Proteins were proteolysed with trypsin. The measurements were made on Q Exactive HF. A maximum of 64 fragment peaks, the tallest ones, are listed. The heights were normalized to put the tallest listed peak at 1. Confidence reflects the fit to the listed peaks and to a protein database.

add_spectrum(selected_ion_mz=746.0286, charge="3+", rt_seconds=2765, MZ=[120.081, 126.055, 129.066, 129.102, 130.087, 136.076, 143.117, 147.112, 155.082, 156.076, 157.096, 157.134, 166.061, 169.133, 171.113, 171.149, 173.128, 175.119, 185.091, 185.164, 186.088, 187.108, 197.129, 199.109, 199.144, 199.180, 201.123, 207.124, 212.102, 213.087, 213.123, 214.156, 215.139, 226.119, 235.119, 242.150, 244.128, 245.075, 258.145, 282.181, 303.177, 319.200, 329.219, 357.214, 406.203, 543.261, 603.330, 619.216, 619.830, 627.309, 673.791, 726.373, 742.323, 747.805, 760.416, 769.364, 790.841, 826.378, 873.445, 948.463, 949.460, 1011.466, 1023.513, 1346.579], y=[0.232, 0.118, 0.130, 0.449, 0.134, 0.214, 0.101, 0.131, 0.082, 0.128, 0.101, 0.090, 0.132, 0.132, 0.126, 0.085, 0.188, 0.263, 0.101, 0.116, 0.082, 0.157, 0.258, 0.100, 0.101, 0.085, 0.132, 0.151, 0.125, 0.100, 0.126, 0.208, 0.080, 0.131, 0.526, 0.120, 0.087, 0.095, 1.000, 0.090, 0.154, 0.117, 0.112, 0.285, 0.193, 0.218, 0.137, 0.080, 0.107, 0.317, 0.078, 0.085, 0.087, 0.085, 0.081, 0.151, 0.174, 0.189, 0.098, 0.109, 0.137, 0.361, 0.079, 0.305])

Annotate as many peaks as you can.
{"136.076": "immonium Y", "175.119": "y1+", "258.145": "b3+", "329.219": "a4+", "357.214": "b4+", "406.203": "y4+", "543.261": "y5+", "673.791": "y13++", "742.323": "y14++", "769.364": "y7+", "790.841": "y15++", "826.378": "y8+", "1011.466": "y10+", "1346.579": "y13+"}

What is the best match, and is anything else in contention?
1. SGLVVSLPHGYDGQGPEHSSGR | very strong

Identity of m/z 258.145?
What appears at m/z 258.145 is b3+, namely the first 3 residues (SGL), charge 1+.